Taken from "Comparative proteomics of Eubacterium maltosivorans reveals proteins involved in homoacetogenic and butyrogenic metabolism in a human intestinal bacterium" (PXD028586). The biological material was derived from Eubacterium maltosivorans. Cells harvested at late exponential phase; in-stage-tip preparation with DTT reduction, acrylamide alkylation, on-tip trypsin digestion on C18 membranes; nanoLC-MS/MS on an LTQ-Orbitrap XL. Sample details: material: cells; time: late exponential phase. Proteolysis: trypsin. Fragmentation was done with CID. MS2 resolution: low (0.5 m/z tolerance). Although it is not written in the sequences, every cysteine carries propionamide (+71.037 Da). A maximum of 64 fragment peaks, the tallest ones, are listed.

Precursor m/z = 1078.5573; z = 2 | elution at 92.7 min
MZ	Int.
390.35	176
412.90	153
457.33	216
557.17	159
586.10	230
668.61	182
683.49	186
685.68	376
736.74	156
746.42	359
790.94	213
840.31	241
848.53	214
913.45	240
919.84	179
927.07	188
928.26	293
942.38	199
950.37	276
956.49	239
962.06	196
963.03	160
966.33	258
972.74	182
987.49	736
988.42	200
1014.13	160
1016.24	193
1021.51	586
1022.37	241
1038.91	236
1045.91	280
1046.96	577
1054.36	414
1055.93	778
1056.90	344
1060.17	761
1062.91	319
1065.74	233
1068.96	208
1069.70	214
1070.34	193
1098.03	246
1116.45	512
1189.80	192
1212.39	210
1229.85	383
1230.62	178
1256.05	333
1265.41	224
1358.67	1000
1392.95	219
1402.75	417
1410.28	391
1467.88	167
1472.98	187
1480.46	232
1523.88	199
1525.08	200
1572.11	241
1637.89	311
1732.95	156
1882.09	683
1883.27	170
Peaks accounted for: 390.35 [y4]; 746.42 [y7 +NLE]; 987.49 [y9 +KL]; 1116.45 [y10 +E]; 1229.85 [y11 +I]; 1358.67 [y12 +E]; 736.74 [y13^2 +I]; 586.10 [b5]; 1637.89 [b14]; 1882.09 [b16 +ED]; 1069.70 [precursor-18^2]; 988.42 [y9 isotope]; 1883.27 [b16 isotope]
Top candidate: VQQDDVIEIEKLNLEDGAK [very strong]
PTMs: none; Chemical formula: C92H154N24O35; Monoisotopic mass: 2155.1008 Da; Precursor error: -0.4 ppm; Intensity explained: 27%; Bond coverage: 10 of 18; From protein: Large ribosomal subunit protein bL21 (rplU, A0A4P9C3V0); Location: 14-32; Taxon: Eubacterium maltosivorans; Precursor neutral mass: 2155.100 Da; Residues the ladder does not order: V1-D5, K11-L12, N13-L14, G17-K19